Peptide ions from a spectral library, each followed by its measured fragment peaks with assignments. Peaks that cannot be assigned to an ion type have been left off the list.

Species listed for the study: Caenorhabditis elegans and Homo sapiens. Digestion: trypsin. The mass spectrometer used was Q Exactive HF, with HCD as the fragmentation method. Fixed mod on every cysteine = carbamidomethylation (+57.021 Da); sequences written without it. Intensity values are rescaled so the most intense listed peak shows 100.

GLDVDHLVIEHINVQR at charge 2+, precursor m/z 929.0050
143.1183 [10] a(2)
171.1129 [17] b(2)
175.1192 [21] y(1)
187.1081 [8] internal-DV-CO
215.1033 [4] internal-DV
223.1556 [12] internal-HL-CO
225.0994 [7] internal-DH-CO
251.1500 [16] internal-HL
253.0936 [14] internal-DH
286.1396 [36] b(3)
303.1776 [10] y(2)
330.1304 [4] internal-DVD
350.2185 [6] internal-HLV
352.1609 [12] internal-VDH
366.1778 [13] internal-DHL
380.1945 [5] internal-IEH
402.2454 [6] y(3)
463.3021 [2] internal-HLVI
465.2432 [8] internal-VDHL
467.1890 [5] internal-DVDH
479.2617 [3] internal-VIEH
482.2276 [3] b(5)-H2O
500.2366 [4] b(5)
516.2896 [18] y(4)
609.2997 [27] a(6)
610.8599 [2] y(10)²⁺
611.3621 [3] y(10)²⁺ iso1
614.8237 [3] b(11)²⁺
619.2880 [4] b(6)-H2O
629.3724 [15] y(5)
637.2940 [44] b(6)
679.3890 [26] y(11)²⁺
722.3843 [26] a(7)
728.3834 [4] b(13)²⁺
732.3689 [4] b(7)-H2O
736.9012 [8] y(12)²⁺
749.4084 [4] y(6)-NH3
750.3799 [43] b(7)
766.4324 [44] y(6)
777.4334 [2] y(13)-H2O²⁺
786.4368 [7] y(13)²⁺
821.4543 [7] a(8)
831.4395 [3] b(8)-H2O
843.9499 [6] y(14)²⁺
849.4488 [27] b(8)
895.4747 [42] y(7)
920.0013 [8] parent-H2O²⁺
920.4992 [10] parent-H2O²⁺ iso1
991.5360 [2] y(8)-NH3
1008.5599 [74] y(8)
1090.6022 [5] y(9)-NH3
1091.5789 [10] b(10)
1107.6279 [100] y(9)
1203.6869 [3] y(10)-NH3
1220.7115 [53] y(10)
1228.6230 [4] b(11)
1341.7234 [3] b(12)
1357.7650 [17] y(11)
1455.7693 [3] b(13)
1472.8046 [16] y(12)
Assignment confidence: 0.99

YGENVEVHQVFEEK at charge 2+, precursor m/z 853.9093
120.0811 [30] immonium F
129.1025 [87] y(1)-H2O
130.0865 [49] y(1)-NH3
136.0761 [100] immonium Y
147.1132 [93] y(1)
186.1243 [19] internal-NV-CO
214.1189 [21] internal-NV
221.0918 [63] b(2)
226.0831 [12] internal-EN-H2O
244.0928 [21] internal-EN
249.1235 [12] internal-FE-CO
258.1457 [65] y(2)-H2O
266.1242 [18] internal-HQ
276.1558 [38] y(2)
277.1173 [15] internal-FE
301.1135 [21] internal-GEN
343.1613 [16] internal-ENV
350.1338 [33] b(3)
365.1914 [31] internal-VHQ
387.1872 [29] y(3)-H2O
405.1988 [35] y(3)
447.1479 [15] b(4)-NH3
458.7332 [14] y(7)²⁺
464.1751 [25] b(4)
535.2446 [14] y(4)-NH3
546.2204 [15] b(5)-NH3
552.2672 [31] y(4)
563.2493 [22] b(5)
622.3172 [14] y(10)²⁺
651.3347 [17] y(5)
679.3414 [14] y(11)²⁺
707.3387 [12] b(12)-H2O²⁺
763.3676 [15] y(13)-H2O²⁺
772.3703 [18] y(13)²⁺
779.3984 [24] y(6)
845.3954 [20] parent-NH3²⁺
916.4565 [52] y(7)
1015.5172 [46] y(8)
1056.4688 [16] b(9)
1126.5718 [17] y(9)-H2O
1127.5419 [13] y(9)-NH3
1144.5612 [51] y(9)
1243.6340 [21] y(10)
Assignment confidence: 0.99